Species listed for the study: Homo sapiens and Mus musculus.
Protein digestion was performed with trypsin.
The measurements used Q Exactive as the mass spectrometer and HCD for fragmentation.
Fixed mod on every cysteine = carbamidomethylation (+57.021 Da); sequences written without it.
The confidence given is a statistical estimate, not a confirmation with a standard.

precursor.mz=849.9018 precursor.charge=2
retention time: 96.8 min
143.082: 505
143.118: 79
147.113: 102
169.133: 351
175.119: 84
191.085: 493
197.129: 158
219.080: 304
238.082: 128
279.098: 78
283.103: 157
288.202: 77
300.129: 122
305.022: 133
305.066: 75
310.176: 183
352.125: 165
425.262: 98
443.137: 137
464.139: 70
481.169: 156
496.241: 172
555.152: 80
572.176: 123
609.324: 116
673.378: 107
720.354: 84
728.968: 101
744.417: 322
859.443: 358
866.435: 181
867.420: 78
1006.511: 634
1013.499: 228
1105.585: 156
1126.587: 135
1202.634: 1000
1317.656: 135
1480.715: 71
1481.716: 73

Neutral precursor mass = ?
1697.789 Da, obtained as 2 × (m/z − 1.00728).

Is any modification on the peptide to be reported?
No modification to report.

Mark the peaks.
[(169.133, "internal PV-CO"), (175.119, "y1"), (191.085, "a2"), (197.129, "internal PV"), (219.080, "b2"), (279.098, "internal YD"), (288.202, "y2"), (425.262, "y3"), (673.378, "y5"), (744.417, "y6"), (859.443, "y7"), (1006.511, "y8"), (1105.585, "y9"), (1202.634, "y10"), (1317.656, "y11"), (1480.715, "y12"), (1481.716, "y12 13C")]

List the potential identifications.
SMYDPVFDATFHLR - 0.99

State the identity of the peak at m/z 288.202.
The ion at m/z 288.202 is y2, corresponding to the last 2 residues (LR), charge 1+.